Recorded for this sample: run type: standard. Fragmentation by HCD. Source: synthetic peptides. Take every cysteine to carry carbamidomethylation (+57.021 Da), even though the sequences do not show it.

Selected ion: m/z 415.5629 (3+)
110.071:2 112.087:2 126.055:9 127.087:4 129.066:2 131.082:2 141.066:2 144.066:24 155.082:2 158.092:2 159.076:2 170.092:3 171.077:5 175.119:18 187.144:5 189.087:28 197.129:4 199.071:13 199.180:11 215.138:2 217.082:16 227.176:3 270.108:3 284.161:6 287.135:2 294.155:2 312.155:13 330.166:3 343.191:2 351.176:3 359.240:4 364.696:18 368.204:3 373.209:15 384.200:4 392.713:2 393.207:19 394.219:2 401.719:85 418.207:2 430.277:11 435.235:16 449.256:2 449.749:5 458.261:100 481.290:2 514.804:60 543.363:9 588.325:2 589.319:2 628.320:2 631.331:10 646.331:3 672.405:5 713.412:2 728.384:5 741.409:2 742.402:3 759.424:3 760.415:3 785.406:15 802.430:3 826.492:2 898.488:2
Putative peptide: DTLLGPGRPYR (secure)
Formula: C55H89N17O16; Theoretical neutral mass: 1243.6673 Da; Precursor mass error: -0.4 ppm; Explained intensity: 79%; Bonds covered: 6 of 10; Observed mass: 1243.667 Da
Peak labels:
ion	m/z
imm R-NH3	112.09
internal GP-CO	127.09
internal GP	155.08
y_1-NH3	158.09
y_1	175.12
internal TL-CO	187.14
a_2	189.09
internal TL-H2O	197.13
b_2-H2O	199.07
internal LL-CO	199.18
internal TL	215.14
b_2	217.08
internal LL	227.18
b_3-H2O	312.16
b_3	330.17
y_6-NH3²⁺	364.70
internal GPGR	368.20
y_6²⁺	373.21
y_7-NH3²⁺	393.21
y_7²⁺	401.72
y_3-NH3	418.21
y_3	435.24
y_8-NH3²⁺	449.75
y_8²⁺	458.26
y_9²⁺	514.80
y_5-NH3	631.33
y_6-NH3	728.38
y_7-NH3	785.41
y_7	802.43
y_8-NH3	898.49